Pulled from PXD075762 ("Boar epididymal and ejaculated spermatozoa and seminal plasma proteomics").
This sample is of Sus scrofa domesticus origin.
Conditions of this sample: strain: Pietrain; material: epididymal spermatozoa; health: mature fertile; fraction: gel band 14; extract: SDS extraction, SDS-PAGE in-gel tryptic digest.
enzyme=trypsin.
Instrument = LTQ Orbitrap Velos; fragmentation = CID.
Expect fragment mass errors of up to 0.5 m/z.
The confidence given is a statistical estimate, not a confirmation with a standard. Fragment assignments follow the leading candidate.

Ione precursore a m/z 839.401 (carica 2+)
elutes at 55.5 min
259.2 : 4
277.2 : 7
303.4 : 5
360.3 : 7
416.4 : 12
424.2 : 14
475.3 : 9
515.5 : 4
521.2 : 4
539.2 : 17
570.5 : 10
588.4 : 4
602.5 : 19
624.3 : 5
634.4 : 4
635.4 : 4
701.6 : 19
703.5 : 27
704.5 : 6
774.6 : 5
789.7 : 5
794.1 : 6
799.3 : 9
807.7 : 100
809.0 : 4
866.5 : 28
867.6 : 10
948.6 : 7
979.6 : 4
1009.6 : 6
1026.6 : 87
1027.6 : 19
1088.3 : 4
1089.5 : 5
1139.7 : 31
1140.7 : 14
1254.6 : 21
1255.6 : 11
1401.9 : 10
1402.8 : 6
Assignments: y2+ 303.4; y3+ 416.4; y4+ 515.5; y5+ 602.5; y6+ 703.5; y7+ 866.5; y8+ 1026.6; y9+ 1139.7; y9++ 570.5; y10+ 1254.6; y11+ 1401.9; y11++ 701.6; b2+ 277.2; b3+ 424.2; b4+ 539.2; y8-NH3+ 1009.6; b2-H2O+ 259.2; b4-H2O+ 521.2; b5-H2O+ 634.4; a5+ 624.3; y6+ M+1 704.5; y7+ M+1 867.6; y8+ M+1 1027.6; y9+ M+1 1140.7; y10+ M+1 1255.6; y11+ M+1 1402.8
Proposed sequence: M(ox)EFDIC(cam)YTSVLKR (99%)
PTMs: oxidation on M1 and carbamidomethylation on C6 | Chemical formula: C73H116N18O23S2 | Calculated monoisotopic mass: 1676.7902 Da | Bonds covered: 10 of 12 | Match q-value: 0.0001 | Observed mass: 1676.787 Da